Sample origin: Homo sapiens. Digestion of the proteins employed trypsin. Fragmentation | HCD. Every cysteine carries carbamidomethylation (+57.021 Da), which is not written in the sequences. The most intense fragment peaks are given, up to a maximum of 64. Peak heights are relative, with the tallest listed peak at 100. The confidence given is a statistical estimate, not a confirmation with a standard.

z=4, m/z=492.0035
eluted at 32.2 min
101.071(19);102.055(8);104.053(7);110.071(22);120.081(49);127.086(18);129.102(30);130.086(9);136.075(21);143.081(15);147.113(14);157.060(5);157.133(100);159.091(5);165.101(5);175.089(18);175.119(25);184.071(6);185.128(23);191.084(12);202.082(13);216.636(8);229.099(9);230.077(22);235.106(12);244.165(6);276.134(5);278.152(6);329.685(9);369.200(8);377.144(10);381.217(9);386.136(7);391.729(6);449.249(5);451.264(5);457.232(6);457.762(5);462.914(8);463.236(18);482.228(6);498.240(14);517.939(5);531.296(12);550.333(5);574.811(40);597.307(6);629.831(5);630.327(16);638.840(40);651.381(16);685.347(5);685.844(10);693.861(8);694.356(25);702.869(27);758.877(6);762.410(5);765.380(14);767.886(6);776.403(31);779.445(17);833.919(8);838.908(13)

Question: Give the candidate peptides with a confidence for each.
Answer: {"AINDFQQSFQKPETRR": "99%"}

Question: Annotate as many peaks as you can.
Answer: 157.13 is a2, 120.08 is imm. F, 574.81 is y9^2+, 638.84 is y10^2+, 776.40 is y12^2+, 702.87 is y11^2+, 175.12 is y1, 694.36 is y11-NH3^2+, 185.13 is b2, 230.08 is ND internal, 101.07 is imm. Q, 630.33 is y10-NH3^2+, 202.08 is ND-CO internal, 235.11 is SF internal, 531.30 is y8^2+, 377.14 is NDF internal, 329.69 is y5^2+, 216.64 is y3^2+, 102.06 is imm. E, 693.86 is y11-H2O^2+, 833.92 is y13^2+, 767.89 is y12-NH3^2+, 276.13 is FQ internal, 457.76 is y7^2+, 629.83 is y10-H2O^2+, 449.25 is y7-NH3^2+, 517.94 is y12^3+

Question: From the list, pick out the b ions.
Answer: b2.

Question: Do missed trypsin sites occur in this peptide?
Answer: missed=1; after R15.

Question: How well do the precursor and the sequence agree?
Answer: The error is -0.8 ppm, given a calculated m/z of 492.0039.